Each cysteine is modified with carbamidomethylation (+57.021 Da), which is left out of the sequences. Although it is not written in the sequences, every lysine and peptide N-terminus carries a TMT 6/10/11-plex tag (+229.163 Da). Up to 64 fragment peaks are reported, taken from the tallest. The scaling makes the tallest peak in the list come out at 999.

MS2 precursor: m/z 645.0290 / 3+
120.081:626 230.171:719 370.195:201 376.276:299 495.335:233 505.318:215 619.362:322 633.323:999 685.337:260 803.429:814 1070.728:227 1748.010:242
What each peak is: intact tag 230.171 | y1 376.276 | y2 505.318 | y4 619.362 | b4 633.323 | b6 803.429
Proposed peptide: MSNAVALIDGLGGEK, 90%
Calculated monoisotopic mass: 1932.0756 Da
Mass error: -5.4 ppm
Explained intensity: 65%
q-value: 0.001
Protein: Dynein axonemal heavy chain 5 (dnah5l, A0A8M1RI45)
Residues: 3520-3534
Measured neutral mass: 1932.065 Da
Residues whose order the peaks leave open: M1-A4, V5-A6, L7-L11

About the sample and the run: This one is from Danio rerio. Sample details: material: testis; time: 21 days exposure. enzyme=trypsin. Instrument | Q Exactive.